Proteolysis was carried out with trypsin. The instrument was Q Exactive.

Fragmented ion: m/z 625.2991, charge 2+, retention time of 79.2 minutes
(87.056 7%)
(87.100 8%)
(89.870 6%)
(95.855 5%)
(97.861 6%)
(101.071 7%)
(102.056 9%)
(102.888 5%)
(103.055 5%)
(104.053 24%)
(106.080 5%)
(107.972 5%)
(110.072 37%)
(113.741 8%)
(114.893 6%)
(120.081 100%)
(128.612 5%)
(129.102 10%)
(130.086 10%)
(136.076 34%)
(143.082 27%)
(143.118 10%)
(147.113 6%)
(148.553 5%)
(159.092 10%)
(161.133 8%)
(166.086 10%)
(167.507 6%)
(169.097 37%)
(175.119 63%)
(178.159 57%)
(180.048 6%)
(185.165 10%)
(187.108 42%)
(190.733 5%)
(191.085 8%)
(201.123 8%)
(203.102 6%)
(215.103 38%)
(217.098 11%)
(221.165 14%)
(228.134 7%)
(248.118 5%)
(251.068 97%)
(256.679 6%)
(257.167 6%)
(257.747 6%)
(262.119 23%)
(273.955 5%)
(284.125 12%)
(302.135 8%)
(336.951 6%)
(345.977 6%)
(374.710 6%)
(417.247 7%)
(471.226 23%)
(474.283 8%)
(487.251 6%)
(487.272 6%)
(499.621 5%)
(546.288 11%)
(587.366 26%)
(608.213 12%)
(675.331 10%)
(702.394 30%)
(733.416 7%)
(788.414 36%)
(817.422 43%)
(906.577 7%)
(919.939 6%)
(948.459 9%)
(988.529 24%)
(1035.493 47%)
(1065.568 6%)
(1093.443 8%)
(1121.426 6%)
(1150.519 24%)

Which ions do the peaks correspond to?
175.119 y1; 474.283 y3; 587.366 y4; 702.394 y5; 817.422 y6; 948.459 y7; 1035.493 y8; 1150.519 y9; 215.103 b2; 302.135 b3; 284.125 b3-H2O; 187.108 a2; 104.053 imm. M; 159.092 imm. W

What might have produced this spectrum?
VDSMDDLWLR [99%]

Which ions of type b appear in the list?
b2 and b3.

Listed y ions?
y1, y3, y4, y5, y6, y7, y8 and y9.

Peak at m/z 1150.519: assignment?
You are looking at y9 at m/z 1150.519, which corresponds to the last 9 residues (DSMDDLWLR), charge 1+.